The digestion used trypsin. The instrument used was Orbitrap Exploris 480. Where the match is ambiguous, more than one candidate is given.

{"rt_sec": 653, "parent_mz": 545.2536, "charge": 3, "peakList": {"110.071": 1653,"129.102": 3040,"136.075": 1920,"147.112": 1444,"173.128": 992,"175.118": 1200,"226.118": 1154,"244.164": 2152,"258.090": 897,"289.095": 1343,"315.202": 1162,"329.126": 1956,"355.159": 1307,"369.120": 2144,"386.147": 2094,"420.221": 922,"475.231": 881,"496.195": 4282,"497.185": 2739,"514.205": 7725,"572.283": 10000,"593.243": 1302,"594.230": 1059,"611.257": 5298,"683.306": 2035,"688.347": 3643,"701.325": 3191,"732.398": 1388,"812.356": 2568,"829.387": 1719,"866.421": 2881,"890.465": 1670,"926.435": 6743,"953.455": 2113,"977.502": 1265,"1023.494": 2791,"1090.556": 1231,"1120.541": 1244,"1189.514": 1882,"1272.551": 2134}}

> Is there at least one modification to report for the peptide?
Yes. Modification(s): carbamidomethylation on C3 and carbamidomethylation on C11.

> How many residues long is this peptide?
A total of 14 residues.

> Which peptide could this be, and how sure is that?
QPC[Carbamidomethyl]QPPPQEPC[Carbamidomethyl]APK
Certainty: near certain, 99%

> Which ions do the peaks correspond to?
572.283 [y5]; 514.205 [b4]; 926.435 [y8]; 611.257 [b5]; 496.195 [b4-H2O]; 701.325 [y6]; 129.102 [y1-H2O]; 1023.494 [y9]; 812.356 [y7-NH3]; 244.164 [y2]; 369.120 [b3-NH3]; 386.147 [b3]; 329.126 [int PC[Carbamidomethyl]A]; 829.387 [y7]; 147.112 [y1]; 289.095 [int C[Carbamidomethyl]Q]; 355.159 [int PQE]; 593.243 [b5-H2O]; 1120.541 [y10]; 315.202 [y3]; 226.118 [b2]; 594.230 [b5-NH3]; 420.221 [int QPPP]; 258.090 [int PC[Carbamidomethyl]]; 475.231 [y4]

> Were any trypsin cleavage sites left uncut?
None were missed.

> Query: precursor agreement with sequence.
Using the theoretical m/z of 545.2536, one obtains an error of +0.1 ppm.

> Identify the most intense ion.
m/z 572.283: y5, the last 5 residues (PCAPK), charge 1+.